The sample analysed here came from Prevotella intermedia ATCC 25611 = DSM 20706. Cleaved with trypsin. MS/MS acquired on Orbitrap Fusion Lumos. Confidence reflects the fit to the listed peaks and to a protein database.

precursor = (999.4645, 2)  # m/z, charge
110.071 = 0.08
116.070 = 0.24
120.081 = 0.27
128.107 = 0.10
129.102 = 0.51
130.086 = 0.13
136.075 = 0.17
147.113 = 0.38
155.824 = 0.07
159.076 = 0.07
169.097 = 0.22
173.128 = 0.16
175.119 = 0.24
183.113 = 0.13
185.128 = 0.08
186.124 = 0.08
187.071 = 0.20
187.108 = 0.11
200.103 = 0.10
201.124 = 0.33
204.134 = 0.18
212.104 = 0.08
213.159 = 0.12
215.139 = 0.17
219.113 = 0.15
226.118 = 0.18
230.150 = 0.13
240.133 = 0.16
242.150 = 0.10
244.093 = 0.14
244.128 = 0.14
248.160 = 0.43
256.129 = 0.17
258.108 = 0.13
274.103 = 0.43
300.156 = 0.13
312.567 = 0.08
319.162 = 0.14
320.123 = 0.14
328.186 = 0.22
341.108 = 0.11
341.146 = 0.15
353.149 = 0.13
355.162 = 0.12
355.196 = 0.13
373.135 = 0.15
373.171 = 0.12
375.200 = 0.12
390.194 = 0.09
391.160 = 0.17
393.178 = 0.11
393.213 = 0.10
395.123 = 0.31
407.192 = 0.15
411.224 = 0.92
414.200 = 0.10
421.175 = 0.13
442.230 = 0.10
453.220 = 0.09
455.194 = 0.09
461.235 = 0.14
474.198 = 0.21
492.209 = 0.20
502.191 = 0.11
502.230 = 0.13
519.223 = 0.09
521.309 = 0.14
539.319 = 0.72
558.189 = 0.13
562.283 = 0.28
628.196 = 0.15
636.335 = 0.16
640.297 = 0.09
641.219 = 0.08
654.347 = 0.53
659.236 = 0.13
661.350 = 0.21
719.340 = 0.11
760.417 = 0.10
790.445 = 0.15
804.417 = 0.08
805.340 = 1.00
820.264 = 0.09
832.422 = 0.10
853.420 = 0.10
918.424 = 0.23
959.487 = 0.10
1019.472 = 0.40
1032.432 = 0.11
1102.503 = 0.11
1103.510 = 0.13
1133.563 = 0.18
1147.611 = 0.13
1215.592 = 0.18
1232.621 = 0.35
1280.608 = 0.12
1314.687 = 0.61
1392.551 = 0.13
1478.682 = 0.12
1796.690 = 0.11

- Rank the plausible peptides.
  VTGDFAQLM(+15.99)TLC(+47.98)DKYTK - 0.90

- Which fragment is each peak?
  120.081: imm(F); 129.102: y1-H2O; 130.086: y1-NH3; 136.075: imm(Y); 147.113: y1; 173.128: a2; 183.113: b2-H2O; 201.124: b2; 230.150: a3; 240.133: b3-H2O; 248.160: y2; 274.103: int TGD; 320.123: int GDF; 355.162: b4-H2O; 373.171: b4; 391.160: int GDFA; 393.213: y3-H2O; 395.123: int C(+47.98)DK; 407.192: int DKY; 411.224: y3; 421.175: int TGDF; 502.230: b5-H2O; 521.309: y4-H2O; 539.319: y4; 558.189: int C(+47.98)DKY; 636.335: y5-H2O; 640.297: y10++; 654.347: y5; 719.340: b7; 805.340: y6; 832.422: b8; 918.424: y7; 1019.472: y8; 1102.503: y9-CH4SO; 1103.510: y9-CH4SO M+1; 1215.592: y10-CH4SO; 1478.682: y12

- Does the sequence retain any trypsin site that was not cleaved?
  1, after K14.

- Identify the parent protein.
  Pyruvate, phosphate dikinase (CLI71_02495, A0A2A6EHQ0), residues 551 to 567 (other genes whose proteins hold it: 11).

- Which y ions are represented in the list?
  y1, y2, y3, y4, y5, y6, y7, y8, y10 and y12.

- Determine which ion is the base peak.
  At m/z 805.340: y6, corresponding to the last 6 residues (CDKYTK), charge 1+.